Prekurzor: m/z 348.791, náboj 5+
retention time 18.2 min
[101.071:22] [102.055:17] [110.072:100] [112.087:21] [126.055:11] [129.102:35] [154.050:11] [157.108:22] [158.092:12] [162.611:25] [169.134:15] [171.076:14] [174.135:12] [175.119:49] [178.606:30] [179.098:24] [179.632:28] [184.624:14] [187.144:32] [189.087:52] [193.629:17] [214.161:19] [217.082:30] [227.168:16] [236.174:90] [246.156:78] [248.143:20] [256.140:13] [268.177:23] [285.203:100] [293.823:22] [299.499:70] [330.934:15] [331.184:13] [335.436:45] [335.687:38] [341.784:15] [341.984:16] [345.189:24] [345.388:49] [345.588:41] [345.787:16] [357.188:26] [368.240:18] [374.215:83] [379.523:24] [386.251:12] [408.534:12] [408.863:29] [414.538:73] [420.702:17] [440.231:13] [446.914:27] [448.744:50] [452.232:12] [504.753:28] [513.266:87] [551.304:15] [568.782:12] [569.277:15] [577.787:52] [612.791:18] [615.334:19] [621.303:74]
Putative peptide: RKTLSEETRQHQAR
Est. probability: 0.99
Explained intensity: 69%; Bond coverage: 11 of 13; Precursor neutral mass: 1738.919 Da
Marked peaks: 175.119 y1 | 246.156 y2 | 374.215 y3 | 256.140 y4++ | 448.744 y7++ | 299.499 y7+++ | 513.266 y8++ | 577.787 y9++ | 621.303 y10++ | 414.538 y10+++ | 452.232 y11+++ | 285.203 b2 | 386.251 b3 | 193.629 b3++ | 551.304 b9++ | 615.334 b10++ | 157.108 y1-H2O | 158.092 y1-NH3 | 357.188 y3-NH3 | 179.098 y3-NH3++ | 440.231 y7-NH3++ | 504.753 y8-NH3++ | 568.782 y9-H2O++ | 569.277 y9-NH3++ | 612.791 y10-NH3++ | 268.177 b2-NH3 | 368.240 b3-H2O | 184.624 b3-H2O++ | 345.189 precursor-H2O^5 | 345.388 precursor-NH3^5 | 189.087 int SE-CO | 217.082 int SE | 101.071 Q immonium | 102.055 E immonium | 110.072 H immonium | 112.087 R-NH3 immonium | 345.588 precursor-NH3^5 iso1 | 345.787 precursor-NH3^5 iso2

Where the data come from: The specimen is from Homo sapiens. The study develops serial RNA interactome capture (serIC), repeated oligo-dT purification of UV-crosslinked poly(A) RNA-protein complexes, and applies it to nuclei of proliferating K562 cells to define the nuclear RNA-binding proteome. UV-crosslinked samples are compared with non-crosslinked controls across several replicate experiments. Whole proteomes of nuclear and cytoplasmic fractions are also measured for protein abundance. The sample: strain: K562; material: nuclear fraction; extract: total protein; method: nanoLC-MS/MS Q Exactive Plus, data-dependent; fraction: unfractionated. Enzyme used for proteolysis: trypsin. Fragmentation technique: HCD.